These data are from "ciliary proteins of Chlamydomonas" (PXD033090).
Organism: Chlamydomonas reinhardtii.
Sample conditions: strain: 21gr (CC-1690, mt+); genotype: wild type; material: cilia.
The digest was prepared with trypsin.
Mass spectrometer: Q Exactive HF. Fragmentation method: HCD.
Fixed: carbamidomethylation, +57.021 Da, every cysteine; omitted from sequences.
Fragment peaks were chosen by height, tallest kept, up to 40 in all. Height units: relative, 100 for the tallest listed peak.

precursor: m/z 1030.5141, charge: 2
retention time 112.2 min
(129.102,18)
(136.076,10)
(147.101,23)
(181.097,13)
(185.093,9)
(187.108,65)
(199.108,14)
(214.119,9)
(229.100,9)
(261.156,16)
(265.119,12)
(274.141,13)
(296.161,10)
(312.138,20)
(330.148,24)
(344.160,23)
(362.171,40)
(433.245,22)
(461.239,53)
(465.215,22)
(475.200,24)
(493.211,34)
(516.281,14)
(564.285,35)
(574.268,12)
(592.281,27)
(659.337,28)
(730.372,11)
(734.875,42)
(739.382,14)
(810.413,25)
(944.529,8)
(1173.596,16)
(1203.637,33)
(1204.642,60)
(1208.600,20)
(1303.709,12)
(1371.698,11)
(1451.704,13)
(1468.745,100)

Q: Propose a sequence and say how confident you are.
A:
- MPTYVPPTPAQFAPSVDNK 0.99

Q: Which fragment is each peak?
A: 129.102 is y1-H2O; 136.076 is immonium Y; 181.097 is internal PT-H2O; 185.093 is internal PS; 187.108 is internal SV; 199.108 is internal PT; 229.100 is b2; 261.156 is y2; 265.119 is internal TY; 296.161 is internal PPT; 312.138 is b3-H2O; 330.148 is b3; 344.160 is internal PTY-H2O; 362.171 is internal PTY; 461.239 is internal PTYV; 465.215 is a4; 475.200 is b4-H2O; 493.211 is b4; 564.285 is a5; 574.268 is b5-H2O; 592.281 is b5; 659.337 is y6; 730.372 is y7; 734.875 is y14(2+); 1173.596 is y11; 1371.698 is y13; 1451.704 is y14-NH3; 1468.745 is y14

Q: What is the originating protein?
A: Calponin-homology (CH) domain-containing protein (CHLRE_17g704300v5, A0A2K3CP55), residues 2869 to 2887.

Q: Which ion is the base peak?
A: The ion y14 accounts for m/z 1468.745: the last 14 residues (PPTPAQFAPSVDNK), charge 1+.

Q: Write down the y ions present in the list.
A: y2, y6, y7, y11, y13 and y14.